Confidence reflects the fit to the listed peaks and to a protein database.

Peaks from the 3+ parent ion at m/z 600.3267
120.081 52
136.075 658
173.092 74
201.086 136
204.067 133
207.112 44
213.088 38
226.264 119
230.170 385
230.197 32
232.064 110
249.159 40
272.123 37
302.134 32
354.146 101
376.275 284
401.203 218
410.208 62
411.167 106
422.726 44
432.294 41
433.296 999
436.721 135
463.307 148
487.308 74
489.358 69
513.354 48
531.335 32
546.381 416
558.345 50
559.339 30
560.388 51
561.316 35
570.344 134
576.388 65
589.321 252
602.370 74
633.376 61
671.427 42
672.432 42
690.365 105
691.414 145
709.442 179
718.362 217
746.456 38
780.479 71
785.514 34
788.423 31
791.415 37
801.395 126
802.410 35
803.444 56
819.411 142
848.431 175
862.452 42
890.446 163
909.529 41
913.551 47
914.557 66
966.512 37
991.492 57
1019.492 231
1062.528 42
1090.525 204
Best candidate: (+229.16)-MK(+100.02)ETAEAYLGK(+229.16), strong
Calculated mass: 1797.9588 Da; Precursor mass error: -0.3 ppm; Intensity explained: 68%; Cleavages seen: 9 of 10; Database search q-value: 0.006; Source protein: Endoplasmic reticulum chaperone BiP (HSPA5, P11021); Position in protein: 153-163; Measured neutral mass: 1797.958 Da; Stretches of unproven order: M1-K2
Assigned peaks:
  136.075 imm(Y)
  173.092 internal-TA
  201.086 internal-AE
  230.170 tag ion
  272.123 internal-AEA
  302.134 internal-ETA
  376.275 y1
  401.203 b4-H2O²⁺
  410.208 b4²⁺
  433.296 y2
  436.721 b5-H2O²⁺
  546.381 y3
  589.321 b2
  690.365 a3
  709.442 y4
  718.362 b3
  780.479 y5
  791.415 a4
  801.395 b4-H2O
  819.411 b4
  862.452 a5
  890.446 b5
  909.529 y6
  991.492 a6
  1019.492 b6
  1062.528 a7
  1090.525 b7

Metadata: Species sampled: Homo sapiens. Sample conditions: strain: SaOS-2; material: osteosarcoma cells; tmt mix: MST4 overexpression and empty vector control, three replicates each. Proteolysis: trypsin. Spectra were recorded on Orbitrap Fusion using HCD fragmentation.